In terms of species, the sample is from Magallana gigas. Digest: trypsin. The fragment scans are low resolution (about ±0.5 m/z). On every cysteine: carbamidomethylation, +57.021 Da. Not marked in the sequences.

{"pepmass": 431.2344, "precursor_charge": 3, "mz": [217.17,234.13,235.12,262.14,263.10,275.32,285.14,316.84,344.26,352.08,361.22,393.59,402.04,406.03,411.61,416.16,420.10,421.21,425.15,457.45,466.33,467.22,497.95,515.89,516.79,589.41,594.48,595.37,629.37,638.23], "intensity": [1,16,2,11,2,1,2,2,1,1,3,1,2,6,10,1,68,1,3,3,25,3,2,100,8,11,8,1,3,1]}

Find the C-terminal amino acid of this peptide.
Residue: lysine (K).

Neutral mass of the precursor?
1290.681 Da; that is (m/z − 1.00728) times 3.

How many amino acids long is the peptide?
Residue count: 11.

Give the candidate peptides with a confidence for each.
NFVEVALDEKK - 99%

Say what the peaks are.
{"515.89": "y9 2+", "466.33": "y8 2+", "234.13": "a2", "589.41": "b5 or y10 2+", "262.14": "b2", "457.45": "y8-H2O 2+", "361.22": "b3", "402.04": "y7 2+", "316.84": "y5 2+"}

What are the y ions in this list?
y5, y7, y8 and y9.

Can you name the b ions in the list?
b2 and b3.